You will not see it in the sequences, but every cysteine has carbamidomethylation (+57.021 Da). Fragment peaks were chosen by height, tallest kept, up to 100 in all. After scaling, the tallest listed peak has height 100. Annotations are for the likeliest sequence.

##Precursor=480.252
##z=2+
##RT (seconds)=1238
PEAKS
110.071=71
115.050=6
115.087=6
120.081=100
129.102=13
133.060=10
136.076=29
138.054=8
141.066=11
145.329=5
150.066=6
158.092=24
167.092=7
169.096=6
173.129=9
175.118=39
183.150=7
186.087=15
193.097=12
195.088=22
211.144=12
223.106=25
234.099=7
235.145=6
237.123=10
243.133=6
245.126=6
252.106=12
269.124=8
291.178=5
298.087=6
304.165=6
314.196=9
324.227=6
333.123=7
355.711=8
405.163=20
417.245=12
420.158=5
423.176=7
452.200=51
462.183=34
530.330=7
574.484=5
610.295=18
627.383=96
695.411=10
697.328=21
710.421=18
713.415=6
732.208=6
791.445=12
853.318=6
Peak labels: y(1) (175.118); y(2) (304.165); y(3) (417.245); y(4) (530.330); y(5) (627.383); y(5)²⁺ (314.196); b(2) (186.087); b(3) (333.123); y(6)-CH4SO (710.421); b(3)-CH4SO (269.124); a(2) (158.092); int PLL (324.227)
Rank 1: NAM[+15.9949]PLLER - 0.99
Modifications: oxidation on M3 | Bond coverage: 6 of 7 | Neutral mass: 958.489 Da | Order taken from the database: N1-A2

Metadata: Species listed for the study: Vibrio anguillarum and Elsinorevirus NO16. Recorded for this sample: material: SDS-PAGE gel band (60 kDa) of purified phage preparation; extract: in-gel trypsin digestion. The protease used was trypsin. Instrument = Orbitrap Exploris 240; fragmentation = HCD.